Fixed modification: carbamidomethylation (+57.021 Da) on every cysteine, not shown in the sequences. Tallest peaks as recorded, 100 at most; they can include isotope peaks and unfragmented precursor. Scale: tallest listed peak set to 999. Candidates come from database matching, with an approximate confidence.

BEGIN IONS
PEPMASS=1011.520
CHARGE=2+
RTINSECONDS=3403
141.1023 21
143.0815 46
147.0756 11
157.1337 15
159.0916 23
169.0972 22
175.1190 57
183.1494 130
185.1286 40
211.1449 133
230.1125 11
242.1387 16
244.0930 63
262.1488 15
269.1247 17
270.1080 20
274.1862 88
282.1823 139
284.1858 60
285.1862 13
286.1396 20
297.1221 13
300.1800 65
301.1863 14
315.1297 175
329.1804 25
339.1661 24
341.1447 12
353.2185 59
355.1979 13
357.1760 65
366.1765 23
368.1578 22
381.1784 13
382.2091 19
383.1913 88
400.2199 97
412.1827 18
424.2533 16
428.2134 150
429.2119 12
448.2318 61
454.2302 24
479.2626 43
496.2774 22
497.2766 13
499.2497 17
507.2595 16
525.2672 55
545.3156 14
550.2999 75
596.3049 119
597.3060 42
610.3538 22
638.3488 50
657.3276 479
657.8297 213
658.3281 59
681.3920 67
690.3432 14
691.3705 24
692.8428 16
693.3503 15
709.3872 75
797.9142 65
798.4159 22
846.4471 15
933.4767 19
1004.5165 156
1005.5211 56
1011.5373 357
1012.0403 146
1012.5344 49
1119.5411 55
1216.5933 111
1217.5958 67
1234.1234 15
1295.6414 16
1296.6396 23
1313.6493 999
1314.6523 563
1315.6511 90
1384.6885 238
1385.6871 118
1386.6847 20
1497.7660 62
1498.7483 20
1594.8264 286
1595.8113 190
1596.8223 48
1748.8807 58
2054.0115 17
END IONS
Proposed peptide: AAGDLPIAPPDASGVLEWSR (prob. 99%)
Explained intensity: 75%
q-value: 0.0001
Taxon: Myxococcus xanthus
Order taken from the database: G3-D4, G14-E17
Fragment matches: y1 = 175.1190 | y2 = 262.1488 | y3 = 448.2318 | y7 = 846.4471 | y8 = 933.4767 | y9 = 1004.5165 | y10 = 1119.5411 | y11 = 1216.5933 | y12 = 1313.6493 | y12 2+ = 657.3276 | y13 = 1384.6885 | y13 2+ = 692.8428 | y14 = 1497.7660 | y15 = 1594.8264 | y15 2+ = 797.9142 | b2 = 143.0815 | b4 = 315.1297 | b5 = 428.2134 | b6 = 525.2672 | b7 = 638.3488 | b8 = 709.3872 | y12-H2O = 1295.6414 | b4-H2O = 297.1221 | b6-H2O = 507.2595 | b8-H2O = 691.3705 | a5 = 400.2199 | a7 = 610.3538 | a8 = 681.3920 | int(AP-CO) = 141.1023 | int(IA-CO) = 157.1337 | int(AP) = 169.0972 | int(LP-CO) = 183.1494 | int(IA) = 185.1286 | int(LP) = 211.1449 | int(AGD) = 244.0930 | int(PIA) = 282.1823 | int(GDL) = 286.1396 | int(AGDL) = 357.1760 | int(APPD) = 381.1784 | int(GDLP) = 383.1913 | int(LEW) = 429.2119 | W immonium = 159.0916 | y12 2+ isotope = 657.8297 | y12 2+ 2nd isotope = 658.3281 | y13 2+ isotope = 693.3503 | y15 2+ isotope = 798.4159 | y9 isotope = 1005.5211 | y11 isotope = 1217.5958 | y12-H2O isotope = 1296.6396 | y12 isotope = 1314.6523 | y12 2nd isotope = 1315.6511 | y13 isotope = 1385.6871 | y13 2nd isotope = 1386.6847

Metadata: Taxonomy: Myxococcus xanthus DK 1622. Digestion was done with trypsin. The spectra were recorded on Q Exactive.